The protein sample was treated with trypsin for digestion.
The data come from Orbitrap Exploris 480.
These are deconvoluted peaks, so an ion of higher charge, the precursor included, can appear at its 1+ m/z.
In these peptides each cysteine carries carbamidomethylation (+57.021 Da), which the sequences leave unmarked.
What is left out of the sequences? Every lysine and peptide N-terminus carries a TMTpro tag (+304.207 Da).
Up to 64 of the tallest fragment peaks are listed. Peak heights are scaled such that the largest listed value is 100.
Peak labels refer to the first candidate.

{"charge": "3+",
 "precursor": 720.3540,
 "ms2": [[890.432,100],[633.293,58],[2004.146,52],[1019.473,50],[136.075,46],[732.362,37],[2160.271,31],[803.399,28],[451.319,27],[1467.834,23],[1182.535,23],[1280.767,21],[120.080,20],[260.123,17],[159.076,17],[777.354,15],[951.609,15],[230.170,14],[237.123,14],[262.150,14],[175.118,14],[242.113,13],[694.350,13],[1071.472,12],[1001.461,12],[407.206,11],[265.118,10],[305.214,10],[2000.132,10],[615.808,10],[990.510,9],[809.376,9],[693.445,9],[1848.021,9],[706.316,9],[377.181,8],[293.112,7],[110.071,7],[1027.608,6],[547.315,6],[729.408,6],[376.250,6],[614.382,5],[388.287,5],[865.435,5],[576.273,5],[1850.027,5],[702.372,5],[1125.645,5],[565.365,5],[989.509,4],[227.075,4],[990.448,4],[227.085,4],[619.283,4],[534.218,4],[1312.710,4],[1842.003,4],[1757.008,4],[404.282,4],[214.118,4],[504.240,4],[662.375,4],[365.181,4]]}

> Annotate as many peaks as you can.
y1: 175.118
y3: 407.206
y5: 619.283
y6: 706.316
y7: 777.354
y8: 890.432
y9: 989.509
b1: 376.250
b3: 547.315
b4: 694.350
b5: 809.376
b7: 1071.472
imm(F): 120.080
intact tag: 305.214

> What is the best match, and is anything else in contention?
#1 AGNM(+15.99)DFDVVIASPDTMR (99%)

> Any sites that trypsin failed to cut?
None were missed.